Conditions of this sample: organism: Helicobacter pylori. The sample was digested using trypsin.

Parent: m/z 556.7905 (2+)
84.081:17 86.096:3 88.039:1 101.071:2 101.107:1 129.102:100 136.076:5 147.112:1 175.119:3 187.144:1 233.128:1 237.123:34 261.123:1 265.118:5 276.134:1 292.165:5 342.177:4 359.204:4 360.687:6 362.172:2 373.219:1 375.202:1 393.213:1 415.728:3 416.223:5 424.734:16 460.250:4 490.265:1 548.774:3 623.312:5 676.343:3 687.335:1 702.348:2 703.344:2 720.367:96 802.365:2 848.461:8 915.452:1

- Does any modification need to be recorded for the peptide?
  No.

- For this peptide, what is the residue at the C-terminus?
  Arginine, written R.

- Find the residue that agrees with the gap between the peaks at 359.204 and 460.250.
  For a gap of 101.046, the match is threonine (T), with residue mass 101.048.

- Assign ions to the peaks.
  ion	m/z
imm(K-NH3)	84.081
imm(K)	101.107
imm(Y)	136.076
y1	175.119
PY-CO internal	233.128
a2	237.123
PY internal	261.123
b2	265.118
YK internal	292.165
y3-NH3	342.177
y3	359.204
y6++	360.687
PYT internal	362.172
b3-H2O	375.202
b3	393.213
y7-H2O++	415.728
y7-NH3++	416.223
y7++	424.734
y4	460.250
b4	490.265
y5	623.312
y6-NH3	703.344
y6	720.367
y7	848.461

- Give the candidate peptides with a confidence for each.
  TYKPYTPSR
Probability correct: 99%
Alternatives: none close